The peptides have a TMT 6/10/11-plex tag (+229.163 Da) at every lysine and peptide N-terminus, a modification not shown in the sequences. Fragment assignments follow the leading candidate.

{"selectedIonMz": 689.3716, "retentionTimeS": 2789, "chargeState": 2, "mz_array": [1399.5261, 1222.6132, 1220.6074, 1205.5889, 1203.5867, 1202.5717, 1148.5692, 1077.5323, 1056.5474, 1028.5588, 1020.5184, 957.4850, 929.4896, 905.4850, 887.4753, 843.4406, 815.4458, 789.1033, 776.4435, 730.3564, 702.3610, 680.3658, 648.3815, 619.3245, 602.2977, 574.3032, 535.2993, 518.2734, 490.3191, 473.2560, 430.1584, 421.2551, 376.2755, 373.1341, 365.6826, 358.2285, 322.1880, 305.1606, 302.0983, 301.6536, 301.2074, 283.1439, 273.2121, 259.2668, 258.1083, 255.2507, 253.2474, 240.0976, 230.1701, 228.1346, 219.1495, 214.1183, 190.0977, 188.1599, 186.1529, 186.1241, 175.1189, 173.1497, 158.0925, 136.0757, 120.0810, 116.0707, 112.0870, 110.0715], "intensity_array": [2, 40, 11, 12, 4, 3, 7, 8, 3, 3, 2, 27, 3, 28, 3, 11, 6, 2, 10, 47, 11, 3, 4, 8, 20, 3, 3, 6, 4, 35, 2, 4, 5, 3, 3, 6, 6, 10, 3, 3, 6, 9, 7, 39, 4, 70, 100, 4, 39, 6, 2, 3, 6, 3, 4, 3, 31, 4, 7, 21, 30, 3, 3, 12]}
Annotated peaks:
y1 175.1189
y2 322.1880
y3 421.2551
y4 535.2993
y5 648.3815
y6 776.4435
y7 905.4850
y8 1020.5184
y9 1077.5323
b1 301.2074
b2 358.2285
b3 473.2560
b4 602.2977
b5 730.3564
b6 843.4406
b7 957.4850
b8 1056.5474
y1-NH3 158.0925
y2-NH3 305.1606
y4-NH3 518.2734
y7-H2O 887.4753
a1 273.2121
a4 574.3032
a5 702.3610
a6 815.4458
a7 929.4896
a8 1028.5588
precursor-H2O(2+) 680.3658
int GDE 302.0983
int DEQ 373.1341
int GDEQ 430.1584
immonium R-NH3 112.0870
immonium F 120.0810
intact tag 230.1701
Interpretation: AGDEQLNVFR (prob. 0.99)
Mods: only the fixed ones; Elemental formula: C57[13C]4H97N16[15N]O19; Calculated mass: 1376.7251 Da; Error: +2.6 ppm; Cleavages seen: 9 of 9; Protein: glycine--tRNA ligase (KIW84_036266, A0A9D4Y4F8); Protein's organism: Pisum sativum; Residues the ladder does not order: none

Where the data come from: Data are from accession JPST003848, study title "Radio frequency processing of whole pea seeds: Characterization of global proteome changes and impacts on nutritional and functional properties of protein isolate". The sample is from Lathyrus oleraceus subsp. oleraceus. Protease for the digest: trypsin. Mass spectrometer used: Q Exactive.